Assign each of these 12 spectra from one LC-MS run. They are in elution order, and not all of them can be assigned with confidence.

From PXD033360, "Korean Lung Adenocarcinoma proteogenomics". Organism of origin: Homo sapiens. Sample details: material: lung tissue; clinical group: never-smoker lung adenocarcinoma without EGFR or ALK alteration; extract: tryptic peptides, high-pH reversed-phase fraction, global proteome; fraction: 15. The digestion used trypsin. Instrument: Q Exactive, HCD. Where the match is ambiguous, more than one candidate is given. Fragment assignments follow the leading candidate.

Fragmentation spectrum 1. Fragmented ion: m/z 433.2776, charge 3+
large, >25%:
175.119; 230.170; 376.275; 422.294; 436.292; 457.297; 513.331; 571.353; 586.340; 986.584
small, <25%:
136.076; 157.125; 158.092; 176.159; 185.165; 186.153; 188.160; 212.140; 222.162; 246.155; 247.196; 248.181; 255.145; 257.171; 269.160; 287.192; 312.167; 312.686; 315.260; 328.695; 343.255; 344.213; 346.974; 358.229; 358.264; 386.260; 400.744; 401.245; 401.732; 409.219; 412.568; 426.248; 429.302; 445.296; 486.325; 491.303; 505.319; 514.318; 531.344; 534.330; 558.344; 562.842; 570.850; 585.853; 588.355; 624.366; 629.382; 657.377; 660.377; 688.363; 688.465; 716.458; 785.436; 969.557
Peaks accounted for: 175.119 is y1 +R; 426.248 is y4 +PGP; 287.192 is b1 +(tmt)-G; 386.260 is b2 +V; 457.297 is b3 +A; 514.318 is b4 +G; 436.292 is b5^2 +K(tmt); 513.331 is b7^2 +PG; 158.092 is y1-17; 255.145 is y2-17; 312.167 is y3-17; 409.219 is y4-17; 358.264 is a2; 429.302 is a3; 486.325 is a4; 230.170 is cleaved tag
Shortlist:
* (tmt)-GVAGK(tmt)PGPR isolated at M+1, very high, 99%
Mods: a TMT 6/10/11-plex tag on the N-terminus and a TMT 6/10/11-plex tag on K5
Order taken from the database: P6-G7

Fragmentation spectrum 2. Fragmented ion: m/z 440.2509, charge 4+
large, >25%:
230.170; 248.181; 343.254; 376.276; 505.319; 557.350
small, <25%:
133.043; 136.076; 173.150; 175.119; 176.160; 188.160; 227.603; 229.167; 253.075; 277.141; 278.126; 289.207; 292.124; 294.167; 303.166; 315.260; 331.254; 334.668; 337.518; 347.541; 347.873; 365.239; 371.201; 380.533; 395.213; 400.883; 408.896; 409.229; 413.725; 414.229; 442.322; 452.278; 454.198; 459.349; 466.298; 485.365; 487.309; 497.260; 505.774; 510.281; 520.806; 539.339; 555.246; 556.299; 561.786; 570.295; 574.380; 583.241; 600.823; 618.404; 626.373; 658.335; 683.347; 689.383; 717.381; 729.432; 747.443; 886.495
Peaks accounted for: 376.276 is y1 +K(tmt); 505.319 is y2 +E; 618.404 is y3 +L; 747.443 is y4 +E; 452.278 is y5^2 +R; 520.806 is y6^2 +H; 347.541 is y6^3; 600.823 is y7^2 +C(cam); 400.883 is y7^3; 658.335 is y8^2 +D; 343.254 is b1 +(tmt)-L; 442.322 is b2 +V; 557.350 is b3 +D; 717.381 is b4 +C(cam); 505.774 is b6^2 +HR; 337.518 is b6^3; 570.295 is b7^2 +E; 380.533 is b7^3; 487.309 is y2-18; 729.432 is y4-18; 539.339 is b3-18; 497.260 is b6-17^2; 561.786 is b7-17^2; 315.260 is a1; 689.383 is a4; 294.167 is int. HR; 454.198 is int. C(cam)HR; 583.241 is int. C(cam)HRE; 133.043 is imm(C(cam)); 230.170 is cleaved tag; 347.873 is y6^3 13C
Shortlist:
* (tmt)-LVDC(cam)HRELEK(tmt) isolated at M+1, very high, 99%
Mods: a TMT 6/10/11-plex tag on the N-terminus, carbamidomethylation on C4 and a TMT 6/10/11-plex tag on K10
Order taken from the database: none

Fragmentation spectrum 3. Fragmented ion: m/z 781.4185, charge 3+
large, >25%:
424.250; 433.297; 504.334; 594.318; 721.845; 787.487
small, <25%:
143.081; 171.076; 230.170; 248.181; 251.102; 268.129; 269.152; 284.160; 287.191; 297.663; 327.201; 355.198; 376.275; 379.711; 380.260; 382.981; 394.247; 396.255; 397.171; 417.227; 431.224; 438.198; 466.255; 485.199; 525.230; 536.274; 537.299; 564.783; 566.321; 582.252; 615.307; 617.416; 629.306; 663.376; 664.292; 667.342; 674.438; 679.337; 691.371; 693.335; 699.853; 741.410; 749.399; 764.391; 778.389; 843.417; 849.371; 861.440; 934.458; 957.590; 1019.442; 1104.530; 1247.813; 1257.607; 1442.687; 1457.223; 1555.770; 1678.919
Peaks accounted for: 376.275 is y1 +K(tmt); 433.297 is y2 +G; 504.334 is y3 +A; 617.416 is y4 +L; 674.438 is y5 +G; 787.487 is y6 +P(ox); 394.247 is y6^2; 957.590 is y8 +GL; 741.410 is y13^2; 287.191 is b1 +(tmt)-G; 424.250 is b2 +H; 537.299 is b3 +P(ox); 269.152 is b3^2; 594.318 is b4 +G; 297.663 is b4^2; 691.371 is b5 +P; 861.440 is b7 +P(ox)G; 431.224 is b7^2; 536.274 is b9^2 +PP(ox); 564.783 is b10^2 +G; 1257.607 is b11 +E; 629.306 is b11^2; 693.335 is b12^2 +Q; 1442.687 is b13 +G; 721.845 is b13^2; 1555.770 is b14 +L; 778.389 is b14^2; 396.255 is a2; 566.321 is a4; 663.376 is a5; 143.081 is int. P(ox)G-28; 171.076 is int. P(ox)G; 268.129 is int. P(ox)GP; 284.160 is int. GLP(ox); 355.198 is int. P(ox)GLA; 397.171 is int. PP(ox)GE; 438.198 is int. P(ox)GPP(ox)G; 485.199 is int. P(ox)GEQG; 525.230 is int. PP(ox)GEQ; 582.252 is int. PP(ox)GEQG; 230.170 is cleaved tag
Shortlist:
* (tmt)-GHP(ox)GPP(ox)GPP(ox)GEQGLP(ox)GLAGK(tmt), moderate, 70%

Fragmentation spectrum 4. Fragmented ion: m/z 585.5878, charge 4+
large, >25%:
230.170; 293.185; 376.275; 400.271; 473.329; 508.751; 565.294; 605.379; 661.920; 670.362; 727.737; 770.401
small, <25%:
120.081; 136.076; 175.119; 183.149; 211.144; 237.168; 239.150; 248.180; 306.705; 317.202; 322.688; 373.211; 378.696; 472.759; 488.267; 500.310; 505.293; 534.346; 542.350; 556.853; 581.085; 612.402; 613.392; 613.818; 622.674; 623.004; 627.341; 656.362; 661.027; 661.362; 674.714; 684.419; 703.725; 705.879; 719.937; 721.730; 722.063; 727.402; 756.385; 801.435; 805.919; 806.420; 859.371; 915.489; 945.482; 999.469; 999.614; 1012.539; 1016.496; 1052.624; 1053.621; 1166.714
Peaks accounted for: 376.275 is y1 +K(tmt); 473.329 is y2 +P; 237.168 is y2^2; 400.271 is y5^2 +AVR; 999.614 is y7 +AE; 500.310 is y7^2; 556.853 is y8^2 +L; 605.379 is y9^2 +P; 661.920 is y10^2 +L; 674.714 is y16^3; 317.202 is b1 +(tmt)-S; 488.267 is b3 +NG; 322.688 is b4^2 +R; 1016.496 is b7 +EQD; 508.751 is b7^2; 565.294 is b8^2 +L; 613.818 is b9^2 +P; 670.362 is b10^2 +L; 705.879 is b11^2 +A; 770.401 is b12^2 +E; 805.919 is b13^2 +A; 622.674 is b15^3 +VR; 612.402 is y3-17; 306.705 is y3-17^2; 627.341 is b4-17; 756.385 is b5-17; 378.696 is b5-17^2; 999.469 is b7-17; 661.362 is b10-18^2; 581.085 is p-17^4; 183.149 is int. LP-28; 211.144 is int. LP; 230.170 is cleaved tag; 623.004 is b15^3 13C; 806.420 is b13^2 13C
Shortlist:
* (tmt)-SNGREQDLPLAEAVRPK(tmt) isolated at M+1, very high, 99%
Mods: a TMT 6/10/11-plex tag on the N-terminus and a TMT 6/10/11-plex tag on K17
Order taken from the database: N2-G3, E5-D7, V14-R15

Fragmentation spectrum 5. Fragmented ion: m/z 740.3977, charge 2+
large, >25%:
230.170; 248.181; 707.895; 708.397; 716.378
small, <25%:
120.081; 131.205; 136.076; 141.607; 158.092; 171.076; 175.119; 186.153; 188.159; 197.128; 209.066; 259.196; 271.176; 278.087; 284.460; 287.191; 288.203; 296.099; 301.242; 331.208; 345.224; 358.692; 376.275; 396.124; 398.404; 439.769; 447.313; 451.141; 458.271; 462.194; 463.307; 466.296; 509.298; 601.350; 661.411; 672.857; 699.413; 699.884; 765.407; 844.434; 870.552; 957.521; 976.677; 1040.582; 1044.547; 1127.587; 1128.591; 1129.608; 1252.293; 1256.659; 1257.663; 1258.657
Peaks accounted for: 175.119 is y1 +R; 288.203 is y2 +L; 287.191 is b1 +(tmt)-G; 601.350 is b4 +LNS; 716.378 is b5 +D; 844.434 is b6 +Q; 957.521 is b7 +L; 1044.547 is b8 +S; 158.092 is y1-17; 271.176 is y2-17; 458.271 is y4-64; 699.413 is y6-64; 1127.587 is b9-64; 259.196 is a1; 707.895 is p-64^2; 230.170 is cleaved tag; 708.397 is p-64^2 13C; 1128.591 is b9-64 13C
Shortlist:
* (tmt)-GLNSDQLSM(ox)LR isolated at M+1, very high, 99%
Mods: a TMT 6/10/11-plex tag on the N-terminus and oxidation on M9
Order taken from the database: L2-S4

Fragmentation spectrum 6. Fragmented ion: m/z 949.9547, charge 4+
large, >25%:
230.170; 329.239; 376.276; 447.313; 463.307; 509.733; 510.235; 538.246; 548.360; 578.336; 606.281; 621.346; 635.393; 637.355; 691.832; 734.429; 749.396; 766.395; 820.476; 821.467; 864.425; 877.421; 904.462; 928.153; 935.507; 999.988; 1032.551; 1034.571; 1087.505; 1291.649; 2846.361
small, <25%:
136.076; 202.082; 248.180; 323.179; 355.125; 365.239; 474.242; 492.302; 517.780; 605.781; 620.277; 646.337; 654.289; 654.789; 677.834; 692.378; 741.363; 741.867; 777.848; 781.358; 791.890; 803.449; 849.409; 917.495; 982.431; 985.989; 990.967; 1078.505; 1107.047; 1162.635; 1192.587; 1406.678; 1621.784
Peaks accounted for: 376.276 is y1 +K(tmt); 463.307 is y2 +S; 578.336 is y3 +D; 692.378 is y4 +N; 749.396 is y5 +G; 864.425 is y6 +N(deam); 323.179 is b4^2; 517.780 is b7^2 +ELF; 691.832 is b10^2 +STC(cam); 741.363 is b11^2 +V; 791.890 is b12^2 +T; 877.421 is b14^2 +NG; 990.967 is b16-17^2; 230.170 is cleaved tag; 741.867 is b11^2 13C
Shortlist:
* (tmt)-RGSDELFSTC(cam)VTNGPFIM(ox)SSNSASAAN(deam)GNDSK(tmt), moderate, 75%
* (tmt)-RGSDELFSTC(cam)VTNGPFIM(ox)SSNSASAANGNDSK(tmt) isolated at M+1, very low, 10%
A deamidated peptide is hard to tell from a heavier isotope of the unmodified one.

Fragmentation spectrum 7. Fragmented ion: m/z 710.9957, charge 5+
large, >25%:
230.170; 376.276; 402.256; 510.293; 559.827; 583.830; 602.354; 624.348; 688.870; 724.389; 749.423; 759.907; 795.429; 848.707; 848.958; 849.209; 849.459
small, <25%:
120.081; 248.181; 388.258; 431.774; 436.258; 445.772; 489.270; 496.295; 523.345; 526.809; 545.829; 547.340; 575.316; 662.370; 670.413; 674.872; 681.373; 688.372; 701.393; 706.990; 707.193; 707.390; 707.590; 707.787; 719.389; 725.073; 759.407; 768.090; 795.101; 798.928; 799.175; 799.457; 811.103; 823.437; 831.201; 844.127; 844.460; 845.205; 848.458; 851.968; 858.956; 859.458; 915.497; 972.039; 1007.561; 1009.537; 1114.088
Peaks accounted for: 376.276 is y1 +K(tmt); 523.345 is y2 +F; 670.413 is y3 +F; 799.457 is y4 +E; 526.809 is y6^2 +PR; 583.830 is y7^2 +N; 701.393 is y16^3; 725.073 is y17^3 +A; 768.090 is y18^3 +E; 811.103 is y19^3 +E; 844.127 is y20^3 +V; 402.256 is b3^2 +(tmt)-K(tmt)SE; 445.772 is b4^2 +S; 510.293 is b5^2 +E; 559.827 is b6^2 +V; 624.348 is b7^2 +E; 688.870 is b8^2 +E; 724.389 is b9^2 +A; 759.907 is b10^2 +A; 795.429 is b11^2 +A; 851.968 is b12^2 +I; 795.101 is b18^3; 1009.537 is b23^3; 575.316 is y7-17^2; 759.407 is y10-17^2; 823.437 is y11-17^2; 858.956 is y12-17^2; 915.497 is y13-17^2; 972.039 is y14-17^2; 1007.561 is y15-17^2; 706.990 is p-18^5; 707.193 is p-17^5; 120.081 is imm(F); 230.170 is cleaved tag; 707.390 is p-17^5 13C; 707.590 is p-17^5 13C2; 707.787 is p-17^5 13C3; 844.460 is y20^3 13C; 859.458 is y12-17^2 13C
Shortlist:
* (tmt)-K(tmt)SESEVEEAAAIIAQRPDNPREFFK(tmt) isolated at M+2, very high, 98%
Mods: a TMT 6/10/11-plex tag on the N-terminus, a TMT 6/10/11-plex tag on K1 and a TMT 6/10/11-plex tag on K25
Order taken from the database: K1-E3, I13-D18, P20-R21

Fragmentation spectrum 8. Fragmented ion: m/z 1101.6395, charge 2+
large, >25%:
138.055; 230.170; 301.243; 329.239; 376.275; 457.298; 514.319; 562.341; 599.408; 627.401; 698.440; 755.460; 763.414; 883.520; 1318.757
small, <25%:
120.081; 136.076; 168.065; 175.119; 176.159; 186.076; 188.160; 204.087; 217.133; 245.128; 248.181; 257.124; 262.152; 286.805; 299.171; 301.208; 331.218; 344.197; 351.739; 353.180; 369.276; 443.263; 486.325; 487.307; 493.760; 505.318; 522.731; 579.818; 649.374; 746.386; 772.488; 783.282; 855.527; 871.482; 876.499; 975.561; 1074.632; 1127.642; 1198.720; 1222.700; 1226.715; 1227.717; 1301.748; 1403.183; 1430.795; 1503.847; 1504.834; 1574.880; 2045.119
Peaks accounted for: 376.275 is y1 +K(tmt); 505.318 is y2 +E; 562.341 is y3 +G; 649.374 is y4 +S; 763.414 is y5 +N; 876.499 is y6 +L; 975.561 is y7 +V; 1074.632 is y8 +V; 1318.757 is y10 +PF; 1503.847 is y12 +GQ; 1574.880 is y13 +A; 329.239 is b1 +(tmt)-V; 457.298 is b2 +Q; 514.319 is b3 +G; 627.401 is b4 +I; 698.440 is b5 +A; 755.460 is b6 +G; 883.520 is b7 +Q; 1127.642 is b9 +PF; 1226.715 is b10 +V; 487.307 is y2-18; 746.386 is y5-17; 301.243 is a1; 486.325 is a3; 599.408 is a4; 855.527 is a7; 1198.720 is a10; 217.133 is int. PF-28; 245.128 is int. PF; 257.124 is int. AGQ; 299.171 is int. QGI; 344.197 is int. PFV; 443.263 is int. PFVV; 120.081 is imm(F); 230.170 is cleaved tag; 1227.717 is b10 13C
Shortlist:
* (tmt)-VQGIAGQPFVVLNSGEK(tmt) isolated at M+1, very high, 99%
Mods: a TMT 6/10/11-plex tag on the N-terminus and a TMT 6/10/11-plex tag on K17
Order taken from the database: P8-F9

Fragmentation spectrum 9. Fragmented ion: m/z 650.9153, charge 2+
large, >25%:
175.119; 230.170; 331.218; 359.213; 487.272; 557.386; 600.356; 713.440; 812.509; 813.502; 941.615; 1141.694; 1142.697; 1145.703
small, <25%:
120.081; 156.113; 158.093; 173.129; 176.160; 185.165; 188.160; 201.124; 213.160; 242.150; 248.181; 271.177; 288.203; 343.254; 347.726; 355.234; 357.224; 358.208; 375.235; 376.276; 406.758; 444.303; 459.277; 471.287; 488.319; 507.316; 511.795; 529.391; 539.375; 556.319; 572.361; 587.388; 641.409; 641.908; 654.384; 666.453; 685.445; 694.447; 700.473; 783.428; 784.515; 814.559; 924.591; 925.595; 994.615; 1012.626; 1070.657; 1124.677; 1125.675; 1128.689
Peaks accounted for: 175.119 is y1 +R; 288.203 is y2 +L; 375.235 is y3 +S; 488.319 is y4 +L; 587.388 is y5 +V; 700.473 is y6 +L; 941.615 is y8 +QL; 359.213 is b1 +(tmt)-E; 487.272 is b2 +Q; 600.356 is b3 +L; 713.440 is b4 +L; 812.509 is b5 +V; 925.595 is b6 +L; 1012.626 is b7 +S; 158.093 is y1-17; 271.177 is y2-17; 357.224 is y3-18; 358.208 is y3-17; 924.591 is y8-17; 994.615 is b7-18; 331.218 is a1; 459.277 is a2; 572.361 is a3; 685.445 is a4; 784.515 is a5; 641.409 is p-18^2; 173.129 is int. LS-28; 185.165 is int. LV-28; 201.124 is int. LS; 213.160 is int. LV; 242.150 is int. QL; 355.234 is int. QLL; 230.170 is cleaved tag; 641.908 is p-18^2 13C
Shortlist:
* (tmt)-EQLLVLSLR isolated at M+1, very high, 99%
Mods: a TMT 6/10/11-plex tag on the N-terminus
Order taken from the database: none

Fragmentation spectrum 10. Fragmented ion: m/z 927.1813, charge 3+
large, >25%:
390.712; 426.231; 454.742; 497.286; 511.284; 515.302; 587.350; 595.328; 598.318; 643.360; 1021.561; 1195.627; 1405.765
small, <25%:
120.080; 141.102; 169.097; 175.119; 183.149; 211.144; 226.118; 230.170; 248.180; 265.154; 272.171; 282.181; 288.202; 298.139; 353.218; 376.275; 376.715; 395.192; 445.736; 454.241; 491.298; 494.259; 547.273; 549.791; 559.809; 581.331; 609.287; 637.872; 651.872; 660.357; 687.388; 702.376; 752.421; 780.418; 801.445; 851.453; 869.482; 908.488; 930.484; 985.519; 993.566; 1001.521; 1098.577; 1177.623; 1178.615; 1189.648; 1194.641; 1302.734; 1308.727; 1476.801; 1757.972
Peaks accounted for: 175.119 is y1 +R; 288.202 is y2 +I; 587.350 is y5 +GLE; 702.376 is y6 +D; 801.445 is y7 +V; 930.484 is y8 +E; 1001.521 is y9 +A; 1098.577 is y10 +P; 549.791 is y10^2; 1195.627 is y11 +P; 598.318 is y11^2; 1405.765 is y13 +PI; 1476.801 is y14 +A; 1757.972 is y17 +PAL; 515.302 is b3 +(tmt)-LGD; 643.360 is b4 +Q; 780.418 is b5 +H; 390.712 is b5^2; 851.453 is b6 +A; 426.231 is b6^2; 454.742 is b7^2 +G; 1021.561 is b8 +L; 511.284 is b8^2; 559.809 is b9^2 +P; 1189.648 is b10 +A; 595.328 is b10^2; 1302.734 is b11 +L; 651.872 is b11^2; 687.388 is b12^2 +A; 1177.623 is y11-18; 497.286 is b3-18; 445.736 is b7-18^2; 752.421 is a5; 993.566 is a8; 141.102 is int. PA-28; 169.097 is int. PA; 183.149 is int. LP-28; 211.144 is int. LP; 282.181 is int. LPA; 298.139 is int. PAE; 353.218 is int. PALA; 395.192 is int. PPAE; 494.259 is int. PPAEV; 609.287 is int. PPAEVD; 230.170 is cleaved tag
Shortlist:
* (tmt)-LGDQHAGLPALAPIPPAEVDGLEIR isolated at M+1, very high, 99%
Mods: a TMT 6/10/11-plex tag on the N-terminus
Order taken from the database: L1-D3, P13-I14, G21-E23

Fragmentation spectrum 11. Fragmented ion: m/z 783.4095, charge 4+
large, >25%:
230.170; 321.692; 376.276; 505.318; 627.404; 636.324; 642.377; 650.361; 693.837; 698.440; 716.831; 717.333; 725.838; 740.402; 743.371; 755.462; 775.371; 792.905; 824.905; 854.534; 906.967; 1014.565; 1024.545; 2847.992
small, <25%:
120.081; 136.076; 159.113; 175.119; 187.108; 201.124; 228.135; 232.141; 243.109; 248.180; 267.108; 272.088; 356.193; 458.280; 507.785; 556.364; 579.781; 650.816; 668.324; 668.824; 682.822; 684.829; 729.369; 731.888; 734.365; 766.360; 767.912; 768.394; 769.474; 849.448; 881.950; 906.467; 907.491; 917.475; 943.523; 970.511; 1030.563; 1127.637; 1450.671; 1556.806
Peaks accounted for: 376.276 is y1 +K(tmt); 505.318 is y2 +E; 642.377 is y3 +H; 321.692 is y3^2; 755.462 is y4 +L; 854.534 is y5 +V; 1014.565 is y6 +C(cam); 507.785 is y6^2; 1127.637 is y7 +L; 1450.671 is b10; 725.838 is b10^2; 775.371 is b11^2 +V; 824.905 is b12^2 +V; 716.831 is b10-18^2; 766.360 is b11-18^2; 159.113 is int. SV-28; 187.108 is int. SV; 201.124 is int. LS; 228.135 is int. LN; 243.109 is int. NQ; 267.108 is int. HE; 356.193 is int. LNQ; 136.076 is imm(Y); 230.170 is cleaved tag; 717.333 is b10-18^2 13C
Shortlist:
* (tmt)-RM(ox)PC(cam)AED(-h2o)YLSVVLNQLC(cam)VLHEK(tmt), very low, 15%
* (tmt)-RM(ox)PC(cam)AEDYLS(-h2o)VVLNQLC(cam)VLHEK(tmt), very low, 10%
* (tmt)-RM(ox)PC(cam)AE(-h2o)DYLSVVLNQLC(cam)VLHEK(tmt), very low, 10%
These differ only in where the modification sits.

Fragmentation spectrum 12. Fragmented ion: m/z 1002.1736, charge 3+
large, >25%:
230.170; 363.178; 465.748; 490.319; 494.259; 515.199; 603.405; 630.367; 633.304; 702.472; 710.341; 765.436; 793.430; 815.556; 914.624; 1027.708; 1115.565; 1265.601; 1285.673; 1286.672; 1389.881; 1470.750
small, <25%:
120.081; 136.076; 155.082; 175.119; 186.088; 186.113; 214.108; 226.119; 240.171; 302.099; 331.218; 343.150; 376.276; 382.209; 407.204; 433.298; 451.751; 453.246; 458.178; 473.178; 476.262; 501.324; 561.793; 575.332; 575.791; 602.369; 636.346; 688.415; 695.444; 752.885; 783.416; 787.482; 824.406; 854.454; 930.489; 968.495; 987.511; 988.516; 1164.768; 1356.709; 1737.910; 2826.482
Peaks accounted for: 175.119 is y1 +R; 636.346 is y6; 783.416 is y7 +F; 854.454 is y8 +A; 968.495 is y9 +N; 1115.565 is y10 +F; 1285.673 is y12 +GI; 1356.709 is y13 +A; 1470.750 is y14 +N; 1737.910 is y17 +PGI; 331.218 is b1 +(tmt)-T; 501.324 is b3 +LG; 630.367 is b4 +E; 793.430 is b5 +Y; 930.489 is b6 +H; 465.748 is b6^2; 987.511 is b7 +G; 494.259 is b7^2; 575.791 is b8^2 +Y; 1265.601 is b9 +D; 633.304 is b9^2; 710.341 is b11^2 +PG; 602.369 is a4; 765.436 is a5; 155.082 is int. PG; 186.088 is int. NA; 382.209 is int. PGIN; 453.246 is int. PGINA; 473.178 is int. HGYD; 120.081 is imm(F); 136.076 is imm(Y); 230.170 is cleaved tag; 988.516 is b7 13C; 1286.672 is y12 13C
Shortlist:
* (tmt)-TLGEYHGYDPGINAGIFNAFATAAFR isolated at M+2, very high, 99%
Mods: a TMT 6/10/11-plex tag on the N-terminus
Order taken from the database: L2-G3, P10-G11, G15-I16, A21-F25